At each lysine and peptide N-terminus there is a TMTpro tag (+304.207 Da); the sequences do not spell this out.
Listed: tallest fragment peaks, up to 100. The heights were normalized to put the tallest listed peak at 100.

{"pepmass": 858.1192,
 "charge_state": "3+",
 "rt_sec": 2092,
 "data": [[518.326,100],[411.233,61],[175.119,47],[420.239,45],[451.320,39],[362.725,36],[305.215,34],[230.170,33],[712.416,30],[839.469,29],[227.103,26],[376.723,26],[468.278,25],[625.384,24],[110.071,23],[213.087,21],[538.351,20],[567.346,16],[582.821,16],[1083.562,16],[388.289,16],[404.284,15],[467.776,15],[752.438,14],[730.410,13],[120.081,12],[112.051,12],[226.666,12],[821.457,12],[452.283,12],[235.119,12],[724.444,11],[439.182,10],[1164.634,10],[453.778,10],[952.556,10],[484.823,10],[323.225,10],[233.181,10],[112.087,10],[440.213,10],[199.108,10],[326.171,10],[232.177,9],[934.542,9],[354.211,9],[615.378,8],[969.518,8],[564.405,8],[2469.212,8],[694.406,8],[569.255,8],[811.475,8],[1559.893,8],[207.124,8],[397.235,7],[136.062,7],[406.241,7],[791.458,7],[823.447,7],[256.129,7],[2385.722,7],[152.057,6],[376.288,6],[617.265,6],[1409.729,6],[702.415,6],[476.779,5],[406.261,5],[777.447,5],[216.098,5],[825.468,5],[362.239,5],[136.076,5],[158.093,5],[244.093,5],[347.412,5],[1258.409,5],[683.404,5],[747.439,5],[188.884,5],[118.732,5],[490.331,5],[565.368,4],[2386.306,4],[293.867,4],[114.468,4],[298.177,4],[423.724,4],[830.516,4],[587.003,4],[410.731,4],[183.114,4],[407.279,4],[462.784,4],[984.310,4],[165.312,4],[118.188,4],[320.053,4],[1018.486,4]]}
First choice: VNPHSLPDPEVNEQSSSK - confident, 99%
Modifications: only the fixed ones | Elemental formula: C98[13C]14H180N26[15N]4O38 | Calculated mass: 2571.3426 Da | Precursor mass error: -2.6 ppm | Matched intensity: 59% | Cleavages seen: 13 of 17 | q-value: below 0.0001 | From protein: Ribonucleases P/MRP protein subunit POP1 (POP1, Q99575) | Location: 61-78 | Measured neutral mass: 2571.336 Da | Residues the ladder does not order: P7-D8, P9-V11, E13-Q14
Peak identities:
  110.071 imm(H)
  199.108 PE-CO internal
  207.124 PH-CO internal
  213.087 PD internal
  216.098 QS internal
  227.103 PE internal
  235.119 PH internal
  244.093 NE internal
  298.177 SLP internal
  305.215 cleaved tag
  326.171 LPD internal
  376.288 a1+
  376.723 b4++
  404.284 b1+
  411.233 b5-H2O++
  420.239 b5++
  439.182 PDPE internal
  440.213 PEVN internal
  451.320 y1+
  467.776 b6-H2O++
  476.779 b6++
  490.331 a2+
  518.326 b2+
  538.351 y2+
  569.255 PEVNE internal
  582.821 b8++
  615.378 b3+
  625.384 y3+
  694.406 y4-H2O+
  712.416 y4+
  724.444 a4+
  752.438 b4+
  811.475 a5+
  821.457 b5-H2O+
  823.447 y5-NH3+
  839.469 b5+
  934.542 b6-H2O+
  952.556 b6+
  969.518 y6+
  1083.562 y7+
  1164.634 b8+

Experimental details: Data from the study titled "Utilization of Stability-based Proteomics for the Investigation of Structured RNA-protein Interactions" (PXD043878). The sample was obtained from Homo sapiens. Proteins were digested with trypsin. Setup: Orbitrap Exploris 480, HCD.